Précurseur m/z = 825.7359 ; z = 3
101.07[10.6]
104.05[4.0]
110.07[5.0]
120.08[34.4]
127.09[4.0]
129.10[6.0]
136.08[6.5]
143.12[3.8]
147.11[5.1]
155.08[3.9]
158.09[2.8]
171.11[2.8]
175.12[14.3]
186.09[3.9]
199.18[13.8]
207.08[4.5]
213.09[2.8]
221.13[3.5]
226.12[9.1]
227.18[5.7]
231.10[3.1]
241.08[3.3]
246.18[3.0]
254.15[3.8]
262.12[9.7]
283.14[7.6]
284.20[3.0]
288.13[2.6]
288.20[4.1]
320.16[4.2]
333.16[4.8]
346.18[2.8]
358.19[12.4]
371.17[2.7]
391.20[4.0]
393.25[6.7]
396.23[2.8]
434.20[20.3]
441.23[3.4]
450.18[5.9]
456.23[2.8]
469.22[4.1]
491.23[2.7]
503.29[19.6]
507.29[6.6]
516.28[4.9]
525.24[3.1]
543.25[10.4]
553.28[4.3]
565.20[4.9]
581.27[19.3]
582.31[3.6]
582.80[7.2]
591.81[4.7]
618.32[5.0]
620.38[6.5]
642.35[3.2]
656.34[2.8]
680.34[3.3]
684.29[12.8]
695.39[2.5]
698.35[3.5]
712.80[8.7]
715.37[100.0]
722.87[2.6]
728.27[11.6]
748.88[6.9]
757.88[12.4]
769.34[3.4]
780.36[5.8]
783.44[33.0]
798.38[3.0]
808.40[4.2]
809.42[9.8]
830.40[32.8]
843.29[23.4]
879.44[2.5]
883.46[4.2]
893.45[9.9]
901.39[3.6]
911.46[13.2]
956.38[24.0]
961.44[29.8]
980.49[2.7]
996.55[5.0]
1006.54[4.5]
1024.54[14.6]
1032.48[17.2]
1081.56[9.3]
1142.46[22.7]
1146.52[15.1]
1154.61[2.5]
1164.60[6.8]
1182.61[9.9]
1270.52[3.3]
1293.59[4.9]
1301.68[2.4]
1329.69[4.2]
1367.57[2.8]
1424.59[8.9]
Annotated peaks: 101.07 -> Imm-Q, 104.05 -> Imm-M, 120.08 -> Imm-F, 127.09 -> internal PG-CO, 143.12 -> internal LG-CO, 155.08 -> internal PG, 158.09 -> y1-NH3, 171.11 -> internal LG, 175.12 -> y1, 186.09 -> internal NA, 199.18 -> internal LL-CO, 213.09 -> internal DP, 227.18 -> internal LL, 231.10 -> a2, 241.08 -> b2-H2O, 262.12 -> internal FN, 284.20 -> internal LLG, 288.20 -> y2, 333.16 -> internal FNA, 358.19 -> y6²⁺, 434.20 -> internal TFNA, 456.23 -> b9²⁺, 503.29 -> y4, 525.24 -> b5-H2O, 543.25 -> b5, 582.80 -> b12-H2O²⁺, 591.81 -> b12²⁺, 618.32 -> y5, 656.34 -> b13-H2O²⁺, 698.35 -> y6-NH3, 715.37 -> y6, 748.88 -> b15-H2O²⁺, 757.88 -> b15²⁺, 780.36 -> b8-H2O, 798.38 -> b8, 830.40 -> y7, 883.46 -> a9, 893.45 -> b9-H2O, 911.46 -> b9, 961.44 -> y8, 996.55 -> a10, 1006.54 -> b10-H2O, 1024.54 -> b10, 1032.48 -> y9, 1081.56 -> b11, 1146.52 -> y10, 1154.61 -> a12, 1164.60 -> b12-H2O, 1182.61 -> b12, 1293.59 -> y11, 1301.68 -> a13, 1329.69 -> b13
Possible sequences:
1. EEGARPGTLLGTFNAMDPDSQIR (0.99)
Calculated monoisotopic mass: 2474.1860 Da
Precursor mass error: -0.0 ppm
Matched intensity: 62%
Backbone bonds with an ion: 15 of 22
Protein match: Cadherin-like protein 26 (CDH26, Q8IXH8)
Organism: Homo sapiens
Neutral mass: 2474.186 Da
Residues the ladder does not order: E1-R5, P6-T8, S20-Q21

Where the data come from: Organism(s): Homo sapiens. Experimental condition: material: bladder tissue; method: LC-MS/MS, Q Exactive HF. The peptides result from digestion with trypsin. The data were collected using HCD fragmentation.